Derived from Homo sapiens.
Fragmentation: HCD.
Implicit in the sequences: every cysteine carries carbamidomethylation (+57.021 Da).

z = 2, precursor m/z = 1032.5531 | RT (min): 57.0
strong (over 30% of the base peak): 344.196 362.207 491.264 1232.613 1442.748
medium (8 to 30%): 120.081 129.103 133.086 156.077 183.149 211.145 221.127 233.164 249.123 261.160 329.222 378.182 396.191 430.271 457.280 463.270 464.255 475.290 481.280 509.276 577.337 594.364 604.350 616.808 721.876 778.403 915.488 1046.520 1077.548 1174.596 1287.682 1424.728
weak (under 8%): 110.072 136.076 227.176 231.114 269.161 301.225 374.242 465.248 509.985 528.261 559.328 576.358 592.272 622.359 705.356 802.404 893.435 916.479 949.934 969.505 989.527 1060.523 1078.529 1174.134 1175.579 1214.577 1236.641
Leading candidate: LFTFLPLPEIDHIMQLH
Posterior probability: 0.99
Close rivals: n/a
Chemical formula: C99H150N22O24S | Mass error: +0.1 ppm | Share of listed intensity explained: 71% | Bonds covered: 10 of 16 | Protein match: Tyrosine--tRNA ligase, mitochondrial (YARS2, Q9Y2Z4) | Protein positions: 320-336 | Protein's organism: Homo sapiens
Peak assignments: 110.072 imm H, 120.081 imm F, 156.077 y1, 183.149 int. LP-CO, 211.145 int. LP, 221.127 int. FT-CO, 231.114 int. FT-H2O, 233.164 a2, 249.123 int. FT, 261.160 b2, 269.161 y2, 344.196 b3-H2O, 362.207 b3, 378.182 int. FTF-H2O, 396.191 int. FTF, 481.280 a4, 491.264 b4-H2O, 509.276 b4, 528.261 y4, 592.272 int. PEIDH, 594.364 a5, 604.350 b5-H2O, 616.808 y10++, 622.359 b5, 705.356 int. PEIDHI, 721.876 y12++, 778.403 y6, 893.435 y7, 1232.613 y10, 1424.728 y12-H2O, 1442.748 y12